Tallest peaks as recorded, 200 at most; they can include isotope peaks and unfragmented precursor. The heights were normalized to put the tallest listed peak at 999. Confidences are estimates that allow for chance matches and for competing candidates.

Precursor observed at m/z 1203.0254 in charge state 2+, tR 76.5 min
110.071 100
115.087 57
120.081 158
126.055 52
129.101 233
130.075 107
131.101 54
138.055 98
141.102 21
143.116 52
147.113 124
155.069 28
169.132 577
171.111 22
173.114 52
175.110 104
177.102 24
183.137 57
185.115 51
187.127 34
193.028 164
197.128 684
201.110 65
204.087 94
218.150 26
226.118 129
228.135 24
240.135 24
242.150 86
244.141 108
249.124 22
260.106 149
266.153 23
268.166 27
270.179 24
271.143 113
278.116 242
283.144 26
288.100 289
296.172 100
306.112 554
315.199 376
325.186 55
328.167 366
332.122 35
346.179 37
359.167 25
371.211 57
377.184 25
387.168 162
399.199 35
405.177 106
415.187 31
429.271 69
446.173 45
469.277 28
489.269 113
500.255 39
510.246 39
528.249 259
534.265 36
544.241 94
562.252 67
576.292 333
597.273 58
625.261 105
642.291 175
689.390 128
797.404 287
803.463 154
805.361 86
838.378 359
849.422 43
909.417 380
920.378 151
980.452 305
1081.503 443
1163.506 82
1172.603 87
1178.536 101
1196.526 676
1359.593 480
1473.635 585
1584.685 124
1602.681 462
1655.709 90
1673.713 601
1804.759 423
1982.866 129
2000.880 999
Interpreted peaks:
147.113	y1
218.150	y2
315.199	y3
489.269	y5
576.292	y6
689.390	y7
838.378	y8
909.417	y9
980.452	y10
129.101	y1-H2O
Candidate: C[+45.9877]GLVPVM[+15.9949]AENYDAAAC[+45.9877]LSSSPAK (0.90)
Theoretical neutral mass: 2404.0241 Da

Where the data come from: The sample material stems from Acipenser baerii. Seminal plasma by double centrifugation, 3 kDa concentration; TCEP reduction, MMTS alkylation, trypsin digestion, HLB desalting; Evosep One with C18 column, Orbitrap Exploris 480 DDA HCD, four MS1 ranges (350-600, 600-800, 800-1400, 350-1400 m/z). Sample details: material: seminal plasma; treatment: LH-RH injection. Protein digestion was performed with trypsin. Instrument | Orbitrap Exploris 480.